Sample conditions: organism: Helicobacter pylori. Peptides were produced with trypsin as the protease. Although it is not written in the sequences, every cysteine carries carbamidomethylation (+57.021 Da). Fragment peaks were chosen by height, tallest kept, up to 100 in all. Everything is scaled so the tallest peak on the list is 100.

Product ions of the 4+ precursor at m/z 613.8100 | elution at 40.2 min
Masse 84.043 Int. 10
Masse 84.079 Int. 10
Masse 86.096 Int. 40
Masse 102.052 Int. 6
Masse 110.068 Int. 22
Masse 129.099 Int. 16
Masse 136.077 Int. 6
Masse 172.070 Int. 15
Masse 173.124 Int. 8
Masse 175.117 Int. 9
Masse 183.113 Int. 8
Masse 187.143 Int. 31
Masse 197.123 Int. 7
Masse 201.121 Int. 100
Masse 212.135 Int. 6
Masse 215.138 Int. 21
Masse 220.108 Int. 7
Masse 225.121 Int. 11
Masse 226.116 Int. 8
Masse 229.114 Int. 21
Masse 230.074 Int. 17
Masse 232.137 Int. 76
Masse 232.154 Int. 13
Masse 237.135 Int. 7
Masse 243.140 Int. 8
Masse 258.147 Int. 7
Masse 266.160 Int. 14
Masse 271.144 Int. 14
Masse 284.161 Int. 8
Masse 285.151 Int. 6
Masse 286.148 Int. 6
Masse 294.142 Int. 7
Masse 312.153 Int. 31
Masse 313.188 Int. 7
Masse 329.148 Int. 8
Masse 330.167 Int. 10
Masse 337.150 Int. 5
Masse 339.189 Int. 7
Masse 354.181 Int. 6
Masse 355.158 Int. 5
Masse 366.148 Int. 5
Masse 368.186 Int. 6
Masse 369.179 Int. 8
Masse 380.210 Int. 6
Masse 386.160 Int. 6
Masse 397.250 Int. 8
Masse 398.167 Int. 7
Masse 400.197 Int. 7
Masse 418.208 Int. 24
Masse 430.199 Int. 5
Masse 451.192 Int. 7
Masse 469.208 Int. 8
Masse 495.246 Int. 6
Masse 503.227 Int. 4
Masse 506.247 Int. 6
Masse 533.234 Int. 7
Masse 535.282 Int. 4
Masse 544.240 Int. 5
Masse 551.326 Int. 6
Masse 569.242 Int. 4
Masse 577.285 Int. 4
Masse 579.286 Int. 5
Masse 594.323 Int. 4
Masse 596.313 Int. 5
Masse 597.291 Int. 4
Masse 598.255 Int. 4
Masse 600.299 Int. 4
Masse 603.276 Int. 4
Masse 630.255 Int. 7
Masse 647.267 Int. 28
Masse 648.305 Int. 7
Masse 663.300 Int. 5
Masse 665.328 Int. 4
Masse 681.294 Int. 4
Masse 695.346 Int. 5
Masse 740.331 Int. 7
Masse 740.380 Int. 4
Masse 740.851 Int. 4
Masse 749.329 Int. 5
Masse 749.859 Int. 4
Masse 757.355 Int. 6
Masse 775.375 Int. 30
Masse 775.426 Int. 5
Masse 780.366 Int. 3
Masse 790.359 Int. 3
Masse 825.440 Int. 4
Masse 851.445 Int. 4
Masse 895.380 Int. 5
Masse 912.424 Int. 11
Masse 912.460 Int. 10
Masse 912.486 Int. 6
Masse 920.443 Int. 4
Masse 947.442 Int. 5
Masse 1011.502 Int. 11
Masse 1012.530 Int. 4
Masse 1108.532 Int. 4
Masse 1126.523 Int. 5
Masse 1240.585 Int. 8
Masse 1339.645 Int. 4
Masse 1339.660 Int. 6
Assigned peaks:
mz,ion
175.117,y1 +R
232.137,y2 +G
418.208,y4 +AD
533.234,y5 +D
647.267,y6 +N
775.375,y7 +K
912.424,y8 +H
1011.502,y9 +V
506.247,y9^2+
1126.523,y10 +D
1240.585,y11 +N
1339.645,y12 +V
749.329,y14^2+ +GT
229.114,b2 +DL
330.167,b3 +T
1012.530,b10
329.148,y3-H2O
400.197,y4-H2O
630.255,y6-NH3
757.355,y7-H2O
895.380,y8-NH3
1108.532,y10-H2O
740.331,y14-H2O^2+
740.851,y14-NH3^2+
312.153,b3-H2O
596.313,b6-H2O
597.291,b6-NH3
695.346,b7-H2O
201.121,a2
172.070,NG internal
187.143,LT-CO internal
215.138,LT internal
230.074,ND internal
237.135,VH internal
243.140,KN internal
258.147,GTV internal
266.160,HK internal
271.144,NGV internal
285.151,ING internal
380.210,HKN internal
430.199,TVND internal
84.043,E-H2O immonium
84.079,K-NH3 immonium
86.096,L/I immonium
102.052,E immonium
Hits: {"DLTINGVEIGTVNDVHKNDADGR": "99%"}
Modified residues: none
Calculated mass: 2451.1990 Da
Error: +4.8 ppm
Stretches of unproven order: D1-L2, I4-I9, A20-D21